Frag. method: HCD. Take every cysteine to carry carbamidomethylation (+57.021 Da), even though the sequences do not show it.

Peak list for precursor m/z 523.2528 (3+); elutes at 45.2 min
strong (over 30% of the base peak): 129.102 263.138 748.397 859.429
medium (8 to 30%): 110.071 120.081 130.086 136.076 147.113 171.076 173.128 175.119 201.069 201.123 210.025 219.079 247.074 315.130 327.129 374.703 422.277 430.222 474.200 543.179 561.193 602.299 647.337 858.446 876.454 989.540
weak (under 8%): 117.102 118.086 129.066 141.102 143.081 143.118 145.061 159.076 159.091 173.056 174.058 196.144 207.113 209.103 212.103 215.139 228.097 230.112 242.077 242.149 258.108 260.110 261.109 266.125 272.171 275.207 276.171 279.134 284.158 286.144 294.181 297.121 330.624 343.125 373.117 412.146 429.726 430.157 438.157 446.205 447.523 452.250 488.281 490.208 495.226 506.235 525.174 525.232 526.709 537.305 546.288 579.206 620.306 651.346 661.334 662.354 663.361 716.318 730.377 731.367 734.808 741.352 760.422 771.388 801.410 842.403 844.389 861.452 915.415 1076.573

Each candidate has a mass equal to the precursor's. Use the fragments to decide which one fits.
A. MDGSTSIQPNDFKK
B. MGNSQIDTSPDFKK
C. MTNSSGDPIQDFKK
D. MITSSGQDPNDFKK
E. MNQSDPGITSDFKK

Choose A, MDGSTSIQPNDFKK. Ion matches (b and y): 13 for A, 4 for B, 4 for C, 7 for D and 4 for E.

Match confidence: 99%
Annotation:
  147.113 y1+
  275.207 y2+
  422.277 y3+
  537.305 y4+
  651.346 y5+
  748.397 y6+
  374.703 y6++
  876.454 y7+
  989.540 y8+
  1076.573 y9+
  661.334 y12++
  247.074 b2+
  579.206 b6+
  129.102 y1-H2O+
  130.086 y1-NH3+
  731.367 y6-NH3+
  858.446 y7-H2O+
  859.429 y7-NH3+
  429.726 y7-H2O++
  430.222 y7-NH3++
  373.117 b4-H2O+
  561.193 b6-H2O+
  219.079 a2+
  327.129 int(PND)
  474.200 int(PNDF)
  120.081 imm(F)